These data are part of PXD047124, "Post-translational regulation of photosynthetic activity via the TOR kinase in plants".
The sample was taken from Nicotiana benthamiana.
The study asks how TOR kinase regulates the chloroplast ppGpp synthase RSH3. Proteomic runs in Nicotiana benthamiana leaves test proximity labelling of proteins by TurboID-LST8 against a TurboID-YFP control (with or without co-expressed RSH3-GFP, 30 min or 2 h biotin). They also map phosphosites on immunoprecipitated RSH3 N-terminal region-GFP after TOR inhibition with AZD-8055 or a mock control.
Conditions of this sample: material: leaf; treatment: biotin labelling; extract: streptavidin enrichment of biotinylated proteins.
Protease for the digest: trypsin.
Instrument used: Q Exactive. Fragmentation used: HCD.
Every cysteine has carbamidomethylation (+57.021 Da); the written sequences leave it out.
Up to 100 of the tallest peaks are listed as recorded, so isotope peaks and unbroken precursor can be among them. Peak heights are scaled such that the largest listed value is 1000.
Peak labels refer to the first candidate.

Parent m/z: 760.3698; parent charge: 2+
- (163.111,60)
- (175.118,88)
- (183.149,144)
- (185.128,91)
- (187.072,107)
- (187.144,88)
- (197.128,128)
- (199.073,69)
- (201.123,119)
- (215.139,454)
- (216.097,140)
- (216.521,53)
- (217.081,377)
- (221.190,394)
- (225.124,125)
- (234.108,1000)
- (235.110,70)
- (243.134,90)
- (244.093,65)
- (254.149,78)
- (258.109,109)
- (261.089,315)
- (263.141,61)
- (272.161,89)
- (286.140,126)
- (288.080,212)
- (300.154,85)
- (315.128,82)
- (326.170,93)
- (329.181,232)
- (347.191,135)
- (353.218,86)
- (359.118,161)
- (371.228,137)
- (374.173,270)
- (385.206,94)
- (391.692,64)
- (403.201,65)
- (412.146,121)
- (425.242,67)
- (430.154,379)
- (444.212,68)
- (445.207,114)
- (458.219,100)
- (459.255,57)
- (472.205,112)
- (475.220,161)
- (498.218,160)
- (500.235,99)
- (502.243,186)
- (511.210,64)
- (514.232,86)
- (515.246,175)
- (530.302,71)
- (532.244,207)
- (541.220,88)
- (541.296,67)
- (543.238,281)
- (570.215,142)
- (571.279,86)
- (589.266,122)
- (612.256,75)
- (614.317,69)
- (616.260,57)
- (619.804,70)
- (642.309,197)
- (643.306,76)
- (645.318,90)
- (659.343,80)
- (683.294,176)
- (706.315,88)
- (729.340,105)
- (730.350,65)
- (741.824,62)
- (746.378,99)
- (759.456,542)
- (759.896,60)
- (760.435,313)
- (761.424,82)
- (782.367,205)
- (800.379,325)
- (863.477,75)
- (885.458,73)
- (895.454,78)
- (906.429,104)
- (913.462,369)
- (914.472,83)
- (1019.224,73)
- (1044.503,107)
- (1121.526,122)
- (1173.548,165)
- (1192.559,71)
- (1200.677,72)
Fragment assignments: y2 +TN 234.108 | y3 +L 347.191 | b3 +AAD 258.109 | b4 +G 315.128 | b5 +D 430.154 | b6 +I 543.238 | b7 +V 642.309 | b8 +S 729.340 | b9 +A 800.379 | b10 +I 913.462 | b11 +M 1044.503 | b12 +E 1173.548 | y2-H2O 216.097 | y2-NH3 217.081 | y3-H2O 329.181 | y4-H2O 458.219 | y5-H2O 589.266 | b5-H2O 412.146 | b9-H2O 782.367 | b10-H2O 895.454 | a6 515.246 | a7 614.317 | internal ADG 244.093 | internal SAI-H2O 254.149 | internal SAI 272.161 | internal GDI 286.140 | internal DGD 288.080 | internal ADGD 359.118 | internal IVSA 371.228 | internal IME 374.173 | internal GDIV 385.206 | internal SAIM 403.201 | internal MELT 475.220 | y2 13C 235.110 | b8 13C 730.350 | b10 13C 914.472
What it could be:
#1 AADGDIVSAIMELTN 99%
Modified residues: none | Molecular formula: C63H106N16O25S | Calculated monoisotopic mass: 1518.7236 Da | Precursor error: +1.0 ppm | Intensity explained: 49% | Bonds covered: 11 of 14 | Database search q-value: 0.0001 | Precursor neutral mass: 1518.725 Da | Residues the ladder does not order: A1-D3, T14-N15